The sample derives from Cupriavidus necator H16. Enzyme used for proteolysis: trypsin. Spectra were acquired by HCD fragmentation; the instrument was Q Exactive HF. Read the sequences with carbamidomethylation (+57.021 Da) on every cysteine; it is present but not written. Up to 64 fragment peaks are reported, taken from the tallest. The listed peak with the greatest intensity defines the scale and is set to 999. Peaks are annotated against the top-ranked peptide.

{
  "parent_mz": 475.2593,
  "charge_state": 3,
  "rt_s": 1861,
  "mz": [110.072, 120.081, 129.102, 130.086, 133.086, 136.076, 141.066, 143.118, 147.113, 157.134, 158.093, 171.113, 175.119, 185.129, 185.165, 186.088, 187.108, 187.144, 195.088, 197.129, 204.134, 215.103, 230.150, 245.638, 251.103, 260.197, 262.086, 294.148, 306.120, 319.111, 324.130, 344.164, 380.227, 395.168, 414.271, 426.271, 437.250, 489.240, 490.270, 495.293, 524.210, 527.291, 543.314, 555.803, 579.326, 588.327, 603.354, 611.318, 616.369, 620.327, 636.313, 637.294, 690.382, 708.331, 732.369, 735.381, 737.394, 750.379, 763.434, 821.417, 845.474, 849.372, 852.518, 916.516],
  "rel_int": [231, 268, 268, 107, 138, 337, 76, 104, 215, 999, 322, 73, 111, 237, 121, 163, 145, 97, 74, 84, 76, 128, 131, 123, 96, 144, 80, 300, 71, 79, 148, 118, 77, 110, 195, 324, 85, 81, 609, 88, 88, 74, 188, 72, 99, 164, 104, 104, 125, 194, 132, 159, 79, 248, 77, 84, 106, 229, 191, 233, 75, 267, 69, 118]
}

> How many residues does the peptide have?
The peptide has 13 residues.

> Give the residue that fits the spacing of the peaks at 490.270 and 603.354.
The residue mass of leucine or isoleucine (L/I) is 113.084, which matches the gap of 113.084.

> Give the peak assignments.
y1 +K (147.113), y2 +M(+15.99) (294.148), y4 +PV (490.270), y4++ (245.638), y5 +L (603.354), y7 +EI (845.474), y8 +A (916.516), y9++ +H (527.291), y10++ +G (555.803), y11++ +E (620.327), b2 +AL (185.129), b7 (708.331), b8 +I (821.417), y1-H2O (129.102), y1-NH3 (130.086), y2-CH4SO (230.150), y4-CH4SO (426.271), y8-CH4SO (852.518), y9-CH4SO++ (495.293), y11-CH4SO++ (588.327), y11-H2O++ (611.318), a2 (157.134), int EGH-H2O (306.120), int EGH (324.130), int PVM(+15.99) (344.164), int EGHA (395.168), H immonium (110.072)

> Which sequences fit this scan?
ALEGHAEILPVM(+15.99)K (confident)

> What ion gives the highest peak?
Ion a2 is the peak at m/z 157.134: the first 2 residues (AL), charge 1+, minus CO.